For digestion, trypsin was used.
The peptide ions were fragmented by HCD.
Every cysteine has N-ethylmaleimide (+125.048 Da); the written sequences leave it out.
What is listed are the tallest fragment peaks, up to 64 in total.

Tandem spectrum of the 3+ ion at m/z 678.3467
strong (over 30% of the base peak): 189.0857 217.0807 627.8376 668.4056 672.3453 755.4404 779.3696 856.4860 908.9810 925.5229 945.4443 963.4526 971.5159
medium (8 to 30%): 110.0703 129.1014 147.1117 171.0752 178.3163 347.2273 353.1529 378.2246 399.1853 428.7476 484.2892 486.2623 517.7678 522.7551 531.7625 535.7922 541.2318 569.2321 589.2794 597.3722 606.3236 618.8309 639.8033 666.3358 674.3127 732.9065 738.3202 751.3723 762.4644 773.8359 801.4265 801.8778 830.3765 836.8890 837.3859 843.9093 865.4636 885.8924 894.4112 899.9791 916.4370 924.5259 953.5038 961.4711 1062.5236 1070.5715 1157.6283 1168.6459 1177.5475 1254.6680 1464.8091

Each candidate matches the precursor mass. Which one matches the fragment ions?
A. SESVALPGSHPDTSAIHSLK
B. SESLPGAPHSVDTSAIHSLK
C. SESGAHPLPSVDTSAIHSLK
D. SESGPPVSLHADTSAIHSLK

SESGAHPLPSVDTSAIHSLK, option C. Ion types: b and y; matched: 20 for A, 24 for B, 31 for C and 20 for D.

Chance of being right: 0.99
Identified fragments:
y18(2+): 908.9810
y9: 971.5159
prec-H2O(3+): 672.3453
y7: 755.4404
y8: 856.4860
b8: 779.3696
a2: 189.0857
b10: 963.4526
b2: 217.0807
y12(2+): 627.8376
b10-H2O: 945.4443
y6: 668.4056
b6: 569.2321
y12: 1254.6680
b12: 1177.5475
y4: 484.2892
b11: 1062.5236
y17(2+): 865.4636
y9(2+): 486.2623
y5: 597.3722
y8(2+): 428.7476
y14(2+): 732.9065
y3: 347.2273
y14: 1464.8091
y1: 147.1117
b12(2+): 589.2794
y15(2+): 801.4265
y18-H2O(2+): 899.9791
y9-H2O: 953.5038
y18(3+): 606.3236
imm(H): 110.0703
b17(2+): 843.9093
y7(2+): 378.2246
b14-H2O(2+): 674.3127
b11(2+): 531.7625
y10(2+): 535.7922
y1-H2O: 129.1014
y11: 1157.6283
b11-H2O(2+): 522.7551
b13(2+): 639.8033
y10: 1070.5715
internal-PSVD: 399.1853
y12-H2O(2+): 618.8309
a8: 751.3723